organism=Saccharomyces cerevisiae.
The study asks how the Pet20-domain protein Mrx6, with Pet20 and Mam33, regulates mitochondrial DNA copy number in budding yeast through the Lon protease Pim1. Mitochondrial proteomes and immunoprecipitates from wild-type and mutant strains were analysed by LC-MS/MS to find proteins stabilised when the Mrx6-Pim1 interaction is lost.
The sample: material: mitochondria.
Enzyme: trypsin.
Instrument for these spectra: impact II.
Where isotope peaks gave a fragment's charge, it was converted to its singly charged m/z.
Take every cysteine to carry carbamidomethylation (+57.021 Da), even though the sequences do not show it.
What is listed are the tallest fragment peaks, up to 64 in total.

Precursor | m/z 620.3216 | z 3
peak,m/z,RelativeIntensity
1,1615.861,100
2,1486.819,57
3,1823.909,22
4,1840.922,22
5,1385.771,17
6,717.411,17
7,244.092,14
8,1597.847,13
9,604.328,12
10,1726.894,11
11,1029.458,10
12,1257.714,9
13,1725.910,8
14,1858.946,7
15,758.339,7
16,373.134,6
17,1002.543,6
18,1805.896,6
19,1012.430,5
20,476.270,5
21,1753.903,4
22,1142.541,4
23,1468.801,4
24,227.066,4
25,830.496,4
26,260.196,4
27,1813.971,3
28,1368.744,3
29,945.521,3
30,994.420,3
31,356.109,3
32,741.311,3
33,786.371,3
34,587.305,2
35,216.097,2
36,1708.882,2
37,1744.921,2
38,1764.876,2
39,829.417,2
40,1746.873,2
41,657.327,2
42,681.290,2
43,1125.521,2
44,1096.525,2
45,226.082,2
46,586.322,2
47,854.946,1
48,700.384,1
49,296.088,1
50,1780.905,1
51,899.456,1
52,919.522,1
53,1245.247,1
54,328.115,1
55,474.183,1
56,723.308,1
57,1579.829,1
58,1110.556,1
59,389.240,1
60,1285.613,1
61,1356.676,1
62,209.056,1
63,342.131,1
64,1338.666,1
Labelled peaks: [(260.196, "y2 +LK"), (389.240, "y3 +E"), (476.270, "y4 +S"), (604.328, "y5 +Q"), (717.411, "y6 +L"), (830.496, "y7 +I"), (945.521, "y8 +D"), (1002.543, "y9 +G"), (1257.714, "y11 +RV"), (1385.771, "y12 +Q"), (1486.819, "y13 +T"), (1615.861, "y14 +E"), (244.092, "b2 +NQ(deam)"), (373.134, "b3 +E"), (474.183, "b4 +T"), (758.339, "b6 +QR"), (1029.458, "b9 +VGD"), (1142.541, "b10 +I"), (586.322, "y5-H2O"), (587.305, "y5-NH3"), (700.384, "y6-NH3"), (1368.744, "y12-NH3"), (1468.801, "y13-H2O"), (1597.847, "y14-H2O"), (1726.894, "y15-H2O"), (226.082, "b2-H2O"), (227.066, "b2-NH3"), (356.109, "b3-NH3"), (741.311, "b6-NH3"), (1012.430, "b9-NH3"), (1125.521, "b10-NH3"), (216.097, "a2"), (1858.946, "parent")]
ID: NQ(deam)ETQRVGDILQSELK, 70%; N(deam)QETQRVGDILQSELK, 25%
Too few site-determining ions to place the modification firmly.
Organism: Saccharomyces cerevisiae; Observed mass: 1857.943 Da